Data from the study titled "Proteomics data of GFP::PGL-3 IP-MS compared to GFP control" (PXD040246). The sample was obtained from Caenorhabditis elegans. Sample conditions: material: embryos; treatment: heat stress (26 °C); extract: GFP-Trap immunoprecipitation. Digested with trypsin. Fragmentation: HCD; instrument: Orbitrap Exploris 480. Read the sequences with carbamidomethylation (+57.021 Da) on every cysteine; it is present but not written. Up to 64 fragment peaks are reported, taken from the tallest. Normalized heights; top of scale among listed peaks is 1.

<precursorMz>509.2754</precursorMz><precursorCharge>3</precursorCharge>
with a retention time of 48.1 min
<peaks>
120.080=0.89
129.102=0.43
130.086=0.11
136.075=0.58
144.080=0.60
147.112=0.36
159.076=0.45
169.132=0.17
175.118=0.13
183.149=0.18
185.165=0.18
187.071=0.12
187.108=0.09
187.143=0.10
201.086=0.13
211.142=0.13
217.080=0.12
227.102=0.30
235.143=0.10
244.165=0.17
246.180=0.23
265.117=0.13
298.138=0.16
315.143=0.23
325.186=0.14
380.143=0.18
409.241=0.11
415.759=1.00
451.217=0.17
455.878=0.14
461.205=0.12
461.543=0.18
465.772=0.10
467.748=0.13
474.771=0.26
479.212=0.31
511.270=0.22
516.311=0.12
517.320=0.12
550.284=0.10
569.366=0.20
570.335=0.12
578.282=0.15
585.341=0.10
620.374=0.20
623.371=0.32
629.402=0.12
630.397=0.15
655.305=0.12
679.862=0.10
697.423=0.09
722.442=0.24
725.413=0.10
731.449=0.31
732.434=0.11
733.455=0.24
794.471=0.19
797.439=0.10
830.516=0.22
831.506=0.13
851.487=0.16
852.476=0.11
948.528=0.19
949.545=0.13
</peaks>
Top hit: VSEYVPEVITYVK, 99%
PTMs: none; Calculated monoisotopic mass: 1524.8076 Da; Mass error: -2.1 ppm; Backbone bonds with an ion: 9 of 12; Precursor neutral mass: 1524.804 Da; Order taken from the database: V1-S2, E3-Y4, I9-T10
Matched peaks:
| m/z | ion |
|---|---|
| 129.10 | y1-H2O |
| 130.09 | y1-NH3 |
| 136.08 | imm Y |
| 147.11 | y1 |
| 187.11 | b2 |
| 246.18 | y2 |
| 298.14 | b3-H2O |
| 380.14 | internal SEY |
| 409.24 | y3 |
| 451.22 | a4 |
| 461.21 | b4-H2O |
| 465.77 | y8-H2O++ |
| 474.77 | y8++ |
| 479.21 | b4 |
| 550.28 | a5 |
| 578.28 | b5 |
| 623.37 | y5 |
| 722.44 | y6 |
| 851.49 | y7 |
| 948.53 | y8 |